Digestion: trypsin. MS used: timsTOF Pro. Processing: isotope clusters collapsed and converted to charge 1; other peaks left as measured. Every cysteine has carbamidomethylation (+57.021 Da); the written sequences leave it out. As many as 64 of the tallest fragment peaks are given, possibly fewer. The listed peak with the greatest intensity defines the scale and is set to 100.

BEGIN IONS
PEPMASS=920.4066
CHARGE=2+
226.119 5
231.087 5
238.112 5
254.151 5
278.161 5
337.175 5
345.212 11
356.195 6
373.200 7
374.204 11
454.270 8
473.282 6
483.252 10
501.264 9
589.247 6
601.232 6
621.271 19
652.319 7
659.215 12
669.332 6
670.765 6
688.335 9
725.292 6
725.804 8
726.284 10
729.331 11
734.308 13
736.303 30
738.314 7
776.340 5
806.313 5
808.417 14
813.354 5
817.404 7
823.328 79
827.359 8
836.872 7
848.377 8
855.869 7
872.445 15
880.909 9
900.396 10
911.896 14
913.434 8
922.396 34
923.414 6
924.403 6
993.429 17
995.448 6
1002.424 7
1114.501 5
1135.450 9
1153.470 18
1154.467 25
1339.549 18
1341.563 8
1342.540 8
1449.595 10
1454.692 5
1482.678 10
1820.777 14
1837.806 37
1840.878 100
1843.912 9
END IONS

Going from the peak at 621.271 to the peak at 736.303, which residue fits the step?
Difference 115.032, in line with asparagine (N) with deamidation (residue mass 115.027).

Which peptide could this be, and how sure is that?
ATTVQWCAVSN(+0.98)SEEEK, near certain, 98%

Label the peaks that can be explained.
y5	621.271
y6	736.303
y7	823.328
y8	922.396
y9	993.429
y10	1153.470
y11	1339.549
y12 2+	734.308
b5	501.264
y7-NH3	806.313
y10-H2O	1135.450
y12-H2O	1449.595
y12-H2O 2+	725.292
y12-NH3 2+	725.804
b5-H2O	483.252
b6-H2O	669.332
b8-H2O	900.396
precursor-NH3 2+	911.896
y10 isotope	1154.467

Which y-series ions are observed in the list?
y5, y6, y7, y8, y9, y10, y11 and y12.

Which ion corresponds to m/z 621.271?
Peak at m/z 621.271, assigned y5: the last 5 residues (SEEEK), charge 1+.

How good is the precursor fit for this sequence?
The theoretical m/z is 920.4069, which gives an error of -0.3 ppm.